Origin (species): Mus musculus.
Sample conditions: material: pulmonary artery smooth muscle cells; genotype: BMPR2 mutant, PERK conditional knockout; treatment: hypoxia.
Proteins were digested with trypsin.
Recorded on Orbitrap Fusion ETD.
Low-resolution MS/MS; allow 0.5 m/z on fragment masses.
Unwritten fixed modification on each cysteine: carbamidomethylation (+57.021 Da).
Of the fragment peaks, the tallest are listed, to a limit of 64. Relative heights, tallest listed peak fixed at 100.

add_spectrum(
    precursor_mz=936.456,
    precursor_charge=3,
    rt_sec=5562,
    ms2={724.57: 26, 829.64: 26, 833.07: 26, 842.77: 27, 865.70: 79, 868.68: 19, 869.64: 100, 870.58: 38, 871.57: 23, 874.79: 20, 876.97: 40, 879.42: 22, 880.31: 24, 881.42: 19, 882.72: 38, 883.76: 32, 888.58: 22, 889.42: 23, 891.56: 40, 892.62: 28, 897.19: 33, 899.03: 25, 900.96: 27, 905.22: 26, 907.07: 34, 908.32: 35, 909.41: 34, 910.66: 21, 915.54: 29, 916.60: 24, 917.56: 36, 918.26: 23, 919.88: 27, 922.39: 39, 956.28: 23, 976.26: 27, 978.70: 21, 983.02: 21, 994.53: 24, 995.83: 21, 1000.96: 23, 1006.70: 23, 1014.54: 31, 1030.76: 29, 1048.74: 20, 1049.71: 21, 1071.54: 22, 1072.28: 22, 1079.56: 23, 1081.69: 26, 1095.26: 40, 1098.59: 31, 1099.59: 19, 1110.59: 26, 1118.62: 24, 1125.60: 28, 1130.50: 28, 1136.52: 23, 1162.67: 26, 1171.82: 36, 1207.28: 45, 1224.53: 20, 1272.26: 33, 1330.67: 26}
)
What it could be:
* DGNNTQLSKTEFLSFMNTELAAFTK - very strong
Mods: none
Molecular formula: C123H191N31O42S
Calculated mass: 2806.3484 Da
Bonds covered: 6 of 24
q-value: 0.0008
Precursor neutral mass: 2806.346 Da
Peak annotations:
| m/z | ion |
|---|---|
| 1207.28 | b22²⁺ |
| 1171.82 | b21²⁺ |
| 1125.60 | y10 |
| 880.31 | y8 |
| 994.53 | y9 |
| 1079.56 | b19²⁺ |